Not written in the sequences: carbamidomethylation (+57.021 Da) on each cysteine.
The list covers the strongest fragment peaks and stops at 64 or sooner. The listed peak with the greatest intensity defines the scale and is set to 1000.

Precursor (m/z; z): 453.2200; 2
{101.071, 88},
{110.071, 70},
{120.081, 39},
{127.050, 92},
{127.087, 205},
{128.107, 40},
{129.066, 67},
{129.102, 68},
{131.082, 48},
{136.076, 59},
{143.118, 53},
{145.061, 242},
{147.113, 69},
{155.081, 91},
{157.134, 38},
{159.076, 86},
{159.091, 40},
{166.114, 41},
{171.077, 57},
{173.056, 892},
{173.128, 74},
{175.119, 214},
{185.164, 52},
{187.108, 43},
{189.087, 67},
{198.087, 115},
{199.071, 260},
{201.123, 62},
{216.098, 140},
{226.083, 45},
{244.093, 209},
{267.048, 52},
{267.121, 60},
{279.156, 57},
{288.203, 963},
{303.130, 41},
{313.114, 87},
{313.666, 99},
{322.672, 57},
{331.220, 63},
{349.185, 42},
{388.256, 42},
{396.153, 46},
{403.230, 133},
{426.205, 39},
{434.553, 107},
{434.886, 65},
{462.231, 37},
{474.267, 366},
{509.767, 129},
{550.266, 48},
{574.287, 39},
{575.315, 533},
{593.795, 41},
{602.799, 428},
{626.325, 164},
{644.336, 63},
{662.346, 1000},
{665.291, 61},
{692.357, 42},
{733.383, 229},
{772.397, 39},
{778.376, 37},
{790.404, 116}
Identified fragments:
175.119 → y1+
288.203 → y2+
403.230 → y3+
474.267 → y4+
575.315 → y5+
662.346 → y6+
733.383 → y7+
790.404 → y8+
173.056 → b2+
244.093 → b3+
279.156 → y5-H2O++
644.336 → y6-H2O+
322.672 → y6-H2O++
772.397 → y8-H2O+
226.083 → b3-H2O+
313.114 → b4-H2O+
145.061 → a2+
216.098 → a3+
101.071 → int GA-CO
129.066 → int GA
131.082 → int AS-CO
159.076 → int AS
171.077 → int ST-H2O
189.087 → int ST
Possible sequences:
#1 N(deam)GASTADLR (99%)
Molecular formula: C35H60N12O16; Precursor mass error: +0.5 ppm; Explained intensity: 64%; Backbone bonds with an ion: 8 of 8; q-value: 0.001; Observed mass: 904.425 Da

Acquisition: Protease for the digest: trypsin. Run on Orbitrap Exploris 480, fragmented with HCD.